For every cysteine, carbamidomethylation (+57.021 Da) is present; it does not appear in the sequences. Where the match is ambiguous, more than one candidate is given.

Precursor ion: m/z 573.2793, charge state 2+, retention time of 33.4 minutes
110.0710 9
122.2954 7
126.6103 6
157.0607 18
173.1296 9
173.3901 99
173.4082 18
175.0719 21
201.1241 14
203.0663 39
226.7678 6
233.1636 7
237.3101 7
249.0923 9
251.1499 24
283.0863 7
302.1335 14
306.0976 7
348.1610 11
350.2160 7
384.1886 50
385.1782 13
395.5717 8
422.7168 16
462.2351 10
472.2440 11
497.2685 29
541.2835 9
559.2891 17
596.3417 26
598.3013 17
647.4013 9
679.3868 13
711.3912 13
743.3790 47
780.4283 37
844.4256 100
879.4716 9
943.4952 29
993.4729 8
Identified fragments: 384.1886 = y3, 497.2685 = y4, 596.3417 = y5, 743.3790 = y6, 844.4256 = y7, 422.7168 = y7^2, 943.4952 = y8, 203.0663 = b2, 302.1335 = b3, 780.4283 = y7-CH4SO, 175.0719 = a2, 541.2835 = p-CH4SO^2, 173.1296 = internal VT-CO, 201.1241 = internal VT, 249.0923 = internal TM(ox), 251.1499 = internal LH, 348.1610 = internal VTM(ox), 110.0710 = H immonium
Plausible peptides:
1. SDVTM(ox)VLHLD, high, 99%
Modified residues: oxidation on M5
Chemical formula: C48H80N12O18S
Mass error: +0.5 ppm
Bond coverage: 6 of 9
Source protein: Putative transcriptional regulator YvhJ (yvhJ, A0A0D8FXJ1)
Position in protein: 106-115
Peptide ends: one end was not made by the enzyme

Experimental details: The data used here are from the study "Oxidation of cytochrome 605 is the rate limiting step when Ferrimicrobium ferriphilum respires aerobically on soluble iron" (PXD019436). The sample was prepared from Ferrimicrobium acidiphilum DSM 19497. Sample details: run type: fraction series; strain: DSM 19497; material: cells; fraction: basic reverse phase fraction 06. The proteins were cleaved with trypsin. The mass spectrometer used was Orbitrap Fusion, with HCD as the fragmentation method.